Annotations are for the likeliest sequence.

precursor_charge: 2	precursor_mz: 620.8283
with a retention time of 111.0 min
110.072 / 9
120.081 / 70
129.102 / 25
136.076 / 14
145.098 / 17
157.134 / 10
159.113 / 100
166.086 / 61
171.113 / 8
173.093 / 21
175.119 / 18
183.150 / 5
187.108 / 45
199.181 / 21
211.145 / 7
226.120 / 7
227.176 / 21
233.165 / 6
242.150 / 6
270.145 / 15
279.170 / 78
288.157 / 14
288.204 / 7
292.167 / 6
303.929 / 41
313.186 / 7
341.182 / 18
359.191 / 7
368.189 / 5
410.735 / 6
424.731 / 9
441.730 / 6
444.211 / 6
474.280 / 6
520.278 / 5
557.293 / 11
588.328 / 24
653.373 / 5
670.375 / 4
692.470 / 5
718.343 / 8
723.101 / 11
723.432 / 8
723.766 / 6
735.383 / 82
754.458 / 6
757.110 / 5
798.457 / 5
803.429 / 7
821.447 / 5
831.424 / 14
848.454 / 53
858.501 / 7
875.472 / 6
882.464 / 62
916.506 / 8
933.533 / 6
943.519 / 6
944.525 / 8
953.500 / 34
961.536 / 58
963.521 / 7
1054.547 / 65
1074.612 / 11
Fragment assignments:
y1 +R: 175.119
y2 +L: 288.204
y3 +W: 474.280
y4 +N: 588.328
y5 +F: 735.383
y6 +F: 882.464
y6^2: 441.730
y7 +A: 953.500
y8 +T: 1054.547
b2 +SV: 187.108
b3 +T: 288.157
b4 +A: 359.191
b3-H2O: 270.145
b4-H2O: 341.182
a2: 159.113
internal-TA-CO: 145.098
internal-TA: 173.093
immonium F: 120.081
Call: SVTAFFNWLR
Estimated confidence: 0.99
Modifications: none; Precursor error: +1.6 ppm; Explained intensity: 49%; Bonds covered: 8 of 9; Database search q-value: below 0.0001; Species: Mus musculus; Precursor neutral mass: 1239.642 Da; Residues whose order the peaks leave open: S1-V2

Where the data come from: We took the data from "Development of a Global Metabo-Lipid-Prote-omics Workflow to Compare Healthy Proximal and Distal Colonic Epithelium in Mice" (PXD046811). The sample was prepared from Mus musculus. Sample conditions: genotype: wild type; health: healthy. Enzymatic digestion was performed using trypsin. The instrument was Q Exactive HF-X, and the fragmentation method was HCD.